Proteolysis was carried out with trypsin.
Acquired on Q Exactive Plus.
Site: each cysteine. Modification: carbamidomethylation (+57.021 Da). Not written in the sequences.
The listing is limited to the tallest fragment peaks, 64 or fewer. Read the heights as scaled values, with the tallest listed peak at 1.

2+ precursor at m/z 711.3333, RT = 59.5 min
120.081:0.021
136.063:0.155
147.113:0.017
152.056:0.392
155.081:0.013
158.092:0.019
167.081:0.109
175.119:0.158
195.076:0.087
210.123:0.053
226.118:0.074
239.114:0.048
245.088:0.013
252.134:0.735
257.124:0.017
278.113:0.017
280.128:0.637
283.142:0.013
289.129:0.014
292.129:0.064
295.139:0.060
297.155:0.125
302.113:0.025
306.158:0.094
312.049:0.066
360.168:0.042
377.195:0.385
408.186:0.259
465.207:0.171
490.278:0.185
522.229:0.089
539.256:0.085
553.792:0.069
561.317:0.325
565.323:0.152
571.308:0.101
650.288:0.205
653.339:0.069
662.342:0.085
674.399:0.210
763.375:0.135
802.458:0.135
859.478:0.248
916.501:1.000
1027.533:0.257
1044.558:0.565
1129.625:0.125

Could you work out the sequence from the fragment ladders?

For precursor m/z 711.3333 and charge 2+: neutral mass 1420.652 Da.

y series read C-terminus first; origin at water plus a proton (19.018):
y1 175.119: +156.101 = R
y2 306.158: +131.039 = M
y3 377.195: +71.037 = A
y4 490.278: +113.083 = L/I
y5 561.317: +71.039 = A
y6 674.399: +113.082 = L/I
y7 802.458: +128.059 = Q
y8 859.478: +57.020 = G
y9 916.501: +57.023 = G
y10 1044.558: +128.057 = Q
Mass difference, last y ion to MH+: 377.10 = unidentified residues

From these steps alone: {377.10}QGGQLALAMR. L is written for L/I.

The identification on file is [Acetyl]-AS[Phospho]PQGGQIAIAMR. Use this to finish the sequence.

[Acetyl]-AS[Phospho]P accounts for the 377.10 gap (calc. 377.099).
The whole peptide comes to 1420.653 Da, against 1420.652 measured.

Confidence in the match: almost certain, 99%
Marked peaks: [(916.501, "y9"), (280.128, "b3-H3PO4"), (1044.558, "y10"), (377.195, "y3"), (561.317, "y5"), (408.186, "b4-H3PO4"), (1027.533, "y10-NH3"), (859.478, "y8"), (674.399, "y6"), (650.288, "b7-H3PO4"), (490.278, "y4"), (465.207, "b5-H3PO4"), (175.119, "y1"), (802.458, "y7"), (763.375, "b8-H3PO4"), (571.308, "y11++"), (306.158, "y2"), (522.229, "b6-H3PO4"), (662.342, "prec-H3PO4++"), (226.118, "PQ internal"), (360.168, "y3-NH3"), (158.092, "y1-NH3"), (289.129, "y2-NH3"), (283.142, "PQG internal")]